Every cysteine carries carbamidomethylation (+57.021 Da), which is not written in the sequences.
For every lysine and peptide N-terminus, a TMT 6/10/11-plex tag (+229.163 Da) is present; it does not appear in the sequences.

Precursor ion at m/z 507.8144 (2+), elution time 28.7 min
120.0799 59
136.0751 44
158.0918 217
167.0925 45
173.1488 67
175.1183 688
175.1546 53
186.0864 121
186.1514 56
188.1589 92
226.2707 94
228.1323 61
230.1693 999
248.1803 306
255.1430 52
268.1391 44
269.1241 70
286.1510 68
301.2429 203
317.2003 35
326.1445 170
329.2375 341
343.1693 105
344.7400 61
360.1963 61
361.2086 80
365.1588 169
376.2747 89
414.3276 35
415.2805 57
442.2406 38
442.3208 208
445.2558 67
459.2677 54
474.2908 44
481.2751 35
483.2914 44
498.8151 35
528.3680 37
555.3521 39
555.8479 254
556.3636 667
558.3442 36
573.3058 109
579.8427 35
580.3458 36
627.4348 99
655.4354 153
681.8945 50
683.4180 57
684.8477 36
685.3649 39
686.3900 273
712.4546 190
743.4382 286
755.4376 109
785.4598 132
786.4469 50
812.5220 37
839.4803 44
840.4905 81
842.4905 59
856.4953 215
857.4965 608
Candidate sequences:
- VINVGQR (very high)
Modifications: only the fixed ones | Calculated monoisotopic mass: 1013.6185 Da | Backbone bonds with an ion: 6 of 6 | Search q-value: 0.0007 | Protein's organism: Homo sapiens | Observed mass: 1013.614 Da | Residues the ladder does not order: none
Fragment annotation: y1 (175.1183), y3 (360.1963), y4 (459.2677), y5 (573.3058), y6 (686.3900), b1 (329.2375), b2 (442.3208), b3 (556.3636), b4 (655.4354), b5 (712.4546), y1-NH3 (158.0918), y2-NH3 (286.1510), y3-NH3 (343.1693), y4-NH3 (442.2406), a1 (301.2429), a2 (414.3276), a3 (528.3680), a4 (627.4348), precursor-H2O^2 (498.8151), intact tag (230.1693)

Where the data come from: The origin of the sample is Homo sapiens. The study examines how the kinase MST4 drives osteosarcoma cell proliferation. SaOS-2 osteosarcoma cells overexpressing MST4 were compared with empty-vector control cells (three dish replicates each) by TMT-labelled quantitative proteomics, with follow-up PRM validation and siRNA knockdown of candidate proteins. Recorded for this sample: strain: SaOS-2; material: osteosarcoma cells; tmt mix: MST4 overexpression and empty vector control, three replicates each. Enzyme used for proteolysis: trypsin. Note that the data were acquired on Orbitrap Fusion with HCD fragmentation.